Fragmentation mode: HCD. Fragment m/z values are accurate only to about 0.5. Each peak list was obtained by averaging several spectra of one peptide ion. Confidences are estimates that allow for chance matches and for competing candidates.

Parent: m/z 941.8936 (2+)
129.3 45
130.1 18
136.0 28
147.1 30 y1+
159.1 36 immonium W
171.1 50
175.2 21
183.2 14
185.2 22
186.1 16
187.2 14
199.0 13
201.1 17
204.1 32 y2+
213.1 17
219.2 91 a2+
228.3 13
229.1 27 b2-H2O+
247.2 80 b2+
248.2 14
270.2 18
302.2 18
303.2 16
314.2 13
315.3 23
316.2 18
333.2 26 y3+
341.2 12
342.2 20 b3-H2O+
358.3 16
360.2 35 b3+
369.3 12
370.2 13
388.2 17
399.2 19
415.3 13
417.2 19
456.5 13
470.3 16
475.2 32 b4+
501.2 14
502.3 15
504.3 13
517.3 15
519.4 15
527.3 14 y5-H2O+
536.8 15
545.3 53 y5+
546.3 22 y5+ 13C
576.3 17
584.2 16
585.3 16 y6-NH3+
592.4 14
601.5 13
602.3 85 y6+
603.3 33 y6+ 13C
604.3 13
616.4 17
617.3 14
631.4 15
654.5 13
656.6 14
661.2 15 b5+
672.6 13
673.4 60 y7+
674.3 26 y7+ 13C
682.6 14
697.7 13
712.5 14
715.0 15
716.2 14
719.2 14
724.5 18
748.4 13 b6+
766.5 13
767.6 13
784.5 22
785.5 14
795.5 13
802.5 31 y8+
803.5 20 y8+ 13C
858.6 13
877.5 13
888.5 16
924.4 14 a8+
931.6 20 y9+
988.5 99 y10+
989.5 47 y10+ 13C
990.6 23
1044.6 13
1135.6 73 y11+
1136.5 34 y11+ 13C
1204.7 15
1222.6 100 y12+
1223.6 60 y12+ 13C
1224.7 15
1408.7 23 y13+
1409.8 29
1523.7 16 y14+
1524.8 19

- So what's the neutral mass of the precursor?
  1881.773 Da, which is the difference m/z − 1.00728 multiplied by 2.

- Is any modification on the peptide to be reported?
  No modifications to list.

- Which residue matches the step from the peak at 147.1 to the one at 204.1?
  The gap amounts to 57.0; the matching residue is glycine (G) at residue mass 57.0.

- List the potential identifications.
  1. DMLDWSFGEEAGPDEGK	0.99

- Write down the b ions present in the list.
  b2, b3, b4, b5 and b6.

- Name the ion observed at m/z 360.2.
  The ion observed at m/z 360.2 is b3+. It represents the first 3 residues (DML), charge 1+.

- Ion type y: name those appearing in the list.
  y1, y2, y3, y5, y6, y7, y8, y9, y10, y11, y12, y13 and y14.